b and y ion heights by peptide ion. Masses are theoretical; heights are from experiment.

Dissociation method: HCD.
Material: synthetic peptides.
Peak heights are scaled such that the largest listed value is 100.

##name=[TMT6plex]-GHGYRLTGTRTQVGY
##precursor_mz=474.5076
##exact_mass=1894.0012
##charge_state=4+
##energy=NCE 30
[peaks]
182.081, 29% y1;
212.629, 2% b2++;
239.103, 19% y2;
400.722, 1% b5++;
443.584, 2% b10+++;
477.267, 3% b11+++;
519.953, 70% b12+++;
552.976, 26% b13+++;
571.983, 100% b14+++;
736.386, 4% y13++;
779.426, 1% b12++

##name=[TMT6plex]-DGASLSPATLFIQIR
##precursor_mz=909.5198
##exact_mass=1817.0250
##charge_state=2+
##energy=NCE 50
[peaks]
175.119, 63% y1;
288.203, 11% y2;
345.197, 76% b1;
402.219, 55% b2;
416.262, 6% y3;
473.256, 73% b3;
529.346, 6% y4;
560.288, 100% b4;
673.372, 56% b5;
676.414, 4% y5;
760.404, 80% b6;
789.498, 3% y6;
857.457, 3% b7;
890.546, 2% y7;
928.494, 11% b8;
1029.541, 5% b9;
1058.636, 2% y9;
1145.668, 1% y10;
1473.842, 1% y14

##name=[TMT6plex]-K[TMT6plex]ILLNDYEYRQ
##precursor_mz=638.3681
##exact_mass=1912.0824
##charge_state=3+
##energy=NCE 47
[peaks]
147.076, 24% y1;
294.218, 100% b1++;
303.178, 8% y2;
350.760, 72% b2++;
407.302, 56% b3++;
463.844, 17% b4++;
466.241, 36% y3;
520.865, 15% b5++;
578.379, 61% b6++;
587.428, 17% b1;
595.283, 4% y4;
659.910, 2% b7++;
700.512, 6% b2;
724.432, 1% b8++;
758.347, 22% y5;
813.596, 3% b3;
873.374, 3% y6;
987.417, 3% y7;
1100.501, 3% y8;
1155.750, 3% b6;
1213.585, 2% y9;
1326.669, 1% y10

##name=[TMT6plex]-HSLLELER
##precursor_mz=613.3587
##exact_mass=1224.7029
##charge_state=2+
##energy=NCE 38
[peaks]
175.119, 100% y1;
304.162, 6% y2;
340.718, 13% b4++;
367.229, 42% b1;
405.240, 29% b5++;
417.246, 37% y3;
454.261, 26% b2;
461.782, 5% b6++;
526.303, 3% b7++;
546.288, 6% y4;
567.345, 39% b3;
659.372, 10% y5;
680.429, 30% b4;
772.456, 11% y6;
809.472, 53% b5;
859.488, 51% y7;
922.556, 11% b6;
1051.599, 19% b7

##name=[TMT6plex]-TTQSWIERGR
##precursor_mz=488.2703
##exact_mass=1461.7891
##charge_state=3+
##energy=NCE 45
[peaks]
175.119, 84% y1;
194.624, 32% y3++;
232.140, 81% y2;
259.146, 10% y4++;
315.688, 6% y5++;
331.218, 84% b1;
388.242, 42% y3;
408.727, 10% y6++;
432.266, 97% b2;
452.243, 10% y7++;
517.284, 16% y4;
560.324, 100% b3;
566.797, 10% y9++;
644.846, 3% b9++;
647.356, 74% b4;
816.448, 10% y6;
833.435, 6% b5;
903.480, 6% y7

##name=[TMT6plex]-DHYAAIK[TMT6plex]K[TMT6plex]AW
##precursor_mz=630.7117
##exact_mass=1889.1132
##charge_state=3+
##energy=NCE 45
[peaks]
205.097, 3% y1;
241.632, 3% b2++;
317.200, 2% y3++;
323.163, 3% b3++;
345.197, 100% b1;
358.682, 4% b4++;
482.256, 53% b2;
552.371, 2% y5++;
587.889, 2% y6++;
623.408, 4% y7++;
629.371, 3% b7++;
633.392, 12% y3;
645.319, 27% b3;
704.939, 4% y8++;
716.357, 27% b4;
773.469, 7% y9++;
787.394, 29% b5;
900.478, 9% b6;
990.650, 3% y4;
1174.771, 2% y6;
1245.808, 3% y7

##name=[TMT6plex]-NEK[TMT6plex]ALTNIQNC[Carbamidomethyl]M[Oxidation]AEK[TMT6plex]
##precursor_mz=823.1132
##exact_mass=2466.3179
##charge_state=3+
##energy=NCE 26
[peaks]
376.276, 20% y1;
505.318, 20% y2;
507.821, 20% b5++;
558.345, 20% b6++;
576.355, 40% y3;
615.366, 80% b7++;
671.908, 80% b8++;
735.938, 100% b9++;
792.959, 60% b10++;
872.974, 20% b11++;
997.464, 40% y6;
1125.523, 20% y7

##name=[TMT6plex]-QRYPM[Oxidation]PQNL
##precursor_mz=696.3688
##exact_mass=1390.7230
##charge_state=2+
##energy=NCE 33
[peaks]
246.145, 21% y2;
358.229, 26% b1;
461.244, 50% b5++;
471.256, 100% y4;
509.771, 11% b6++;
514.330, 26% b2;
573.800, 68% b7++;
630.821, 92% b8++;
677.393, 38% b3;
715.344, 20% y6;
774.446, 6% b4;
921.481, 41% b5;
1034.509, 10% y8;
1146.593, 9% b7

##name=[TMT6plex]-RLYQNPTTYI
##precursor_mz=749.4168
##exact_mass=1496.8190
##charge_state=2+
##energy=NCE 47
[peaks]
132.102, 7% y1;
295.165, 18% y2;
386.271, 49% b1;
452.764, 100% b5++;
499.355, 10% b2;
501.290, 32% b6++;
551.814, 4% b7++;
662.419, 41% b3;
790.477, 37% b4;
904.520, 69% b5

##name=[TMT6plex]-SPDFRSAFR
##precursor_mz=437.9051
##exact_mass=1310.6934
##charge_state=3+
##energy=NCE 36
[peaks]
175.119, 20% y1;
317.202, 18% b1;
318.682, 3% y5++;
322.187, 3% y2;
392.217, 100% y6++;
393.224, 11% y3;
416.729, 1% b5++;
460.245, 2% b6++;
480.257, 23% y4;
495.764, 2% b7++;
498.257, 2% y8++;
529.282, 58% b3;
569.298, 2% b8++;
676.350, 1% b4